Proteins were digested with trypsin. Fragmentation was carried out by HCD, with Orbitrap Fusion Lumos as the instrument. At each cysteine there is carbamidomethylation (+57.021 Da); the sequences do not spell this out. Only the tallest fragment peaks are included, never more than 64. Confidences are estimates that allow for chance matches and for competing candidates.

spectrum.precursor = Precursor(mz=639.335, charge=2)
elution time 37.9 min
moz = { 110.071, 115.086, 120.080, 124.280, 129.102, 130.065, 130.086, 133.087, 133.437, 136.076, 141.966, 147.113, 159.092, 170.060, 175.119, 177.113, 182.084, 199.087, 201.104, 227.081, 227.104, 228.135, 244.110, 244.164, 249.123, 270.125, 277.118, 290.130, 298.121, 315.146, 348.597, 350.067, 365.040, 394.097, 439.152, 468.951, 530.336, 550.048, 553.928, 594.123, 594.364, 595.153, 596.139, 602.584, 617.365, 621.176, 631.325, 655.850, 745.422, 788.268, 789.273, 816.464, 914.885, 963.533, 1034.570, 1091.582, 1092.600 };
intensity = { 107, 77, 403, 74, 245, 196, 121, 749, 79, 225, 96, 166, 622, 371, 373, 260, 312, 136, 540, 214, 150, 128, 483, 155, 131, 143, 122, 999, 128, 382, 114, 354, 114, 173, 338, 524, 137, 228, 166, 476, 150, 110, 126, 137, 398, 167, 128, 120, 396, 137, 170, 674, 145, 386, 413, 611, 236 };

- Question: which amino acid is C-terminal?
  Arginine, i.e. R.

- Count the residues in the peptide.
  11 residues long.

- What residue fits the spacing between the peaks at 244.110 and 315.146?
  Peak-to-peak difference 71.036; matches alanine (A), residue mass 71.037.

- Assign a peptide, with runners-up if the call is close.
  - WGAFAQSILER - firm

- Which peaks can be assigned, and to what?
  Imm-F = 120.080; Imm-W = 159.092; y1 = 175.119; b2 = 244.110; b3 = 315.146; y4 = 530.336; y5 = 617.365; y6 = 745.422; y7 = 816.464; y8 = 963.533; y9 = 1034.570; y10 = 1091.582